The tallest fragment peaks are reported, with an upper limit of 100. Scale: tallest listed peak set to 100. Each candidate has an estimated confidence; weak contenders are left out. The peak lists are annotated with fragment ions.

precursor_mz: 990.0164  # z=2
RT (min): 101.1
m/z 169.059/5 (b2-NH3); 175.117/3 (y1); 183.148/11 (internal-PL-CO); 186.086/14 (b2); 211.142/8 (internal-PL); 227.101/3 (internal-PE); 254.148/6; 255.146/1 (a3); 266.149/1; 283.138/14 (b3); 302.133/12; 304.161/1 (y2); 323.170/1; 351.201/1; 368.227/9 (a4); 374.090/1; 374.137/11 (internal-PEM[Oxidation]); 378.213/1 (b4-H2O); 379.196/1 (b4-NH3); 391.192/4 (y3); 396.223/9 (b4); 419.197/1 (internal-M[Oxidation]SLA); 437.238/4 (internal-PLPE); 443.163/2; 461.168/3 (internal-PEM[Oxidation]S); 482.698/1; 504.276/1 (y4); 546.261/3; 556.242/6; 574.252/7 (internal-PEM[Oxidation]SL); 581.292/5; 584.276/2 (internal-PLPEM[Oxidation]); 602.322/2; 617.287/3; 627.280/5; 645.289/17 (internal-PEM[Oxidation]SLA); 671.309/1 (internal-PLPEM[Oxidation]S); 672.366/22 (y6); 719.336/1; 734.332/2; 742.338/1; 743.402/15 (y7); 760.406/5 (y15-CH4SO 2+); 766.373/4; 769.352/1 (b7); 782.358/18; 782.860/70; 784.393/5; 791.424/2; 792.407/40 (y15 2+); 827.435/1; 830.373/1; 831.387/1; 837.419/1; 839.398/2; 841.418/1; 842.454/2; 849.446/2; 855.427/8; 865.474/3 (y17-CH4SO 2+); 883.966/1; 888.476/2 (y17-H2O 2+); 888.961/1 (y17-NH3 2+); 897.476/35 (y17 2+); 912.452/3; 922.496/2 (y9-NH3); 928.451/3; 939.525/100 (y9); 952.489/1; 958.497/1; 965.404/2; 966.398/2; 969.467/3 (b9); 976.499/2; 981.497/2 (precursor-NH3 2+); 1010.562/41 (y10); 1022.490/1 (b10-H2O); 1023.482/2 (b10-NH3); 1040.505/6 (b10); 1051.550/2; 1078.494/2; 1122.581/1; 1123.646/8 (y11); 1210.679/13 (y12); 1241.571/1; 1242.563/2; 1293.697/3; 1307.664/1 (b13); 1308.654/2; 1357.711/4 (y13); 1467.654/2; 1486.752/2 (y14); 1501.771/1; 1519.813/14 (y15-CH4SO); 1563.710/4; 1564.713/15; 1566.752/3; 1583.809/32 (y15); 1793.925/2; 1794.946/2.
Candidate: GQPLPEM[Oxidation]SLAPVAPALSER - almost certain
PTMs: oxidation on M7; Formula: C86H143N23O28S; Monoisotopic mass: 1978.0194 Da; Precursor error: -0.6 ppm; Bonds covered: 15 of 18; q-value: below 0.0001; Organism: [Clostridium] asparagiforme; Neutral mass: 1978.018 Da

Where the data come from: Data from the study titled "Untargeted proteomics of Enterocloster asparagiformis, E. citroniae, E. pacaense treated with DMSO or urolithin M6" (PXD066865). Conditions of this sample: material: cell lysate; treatment: vehicle (DMSO); time: 4 h. Enzyme: trypsin. The mass spectrometer was Orbitrap Fusion.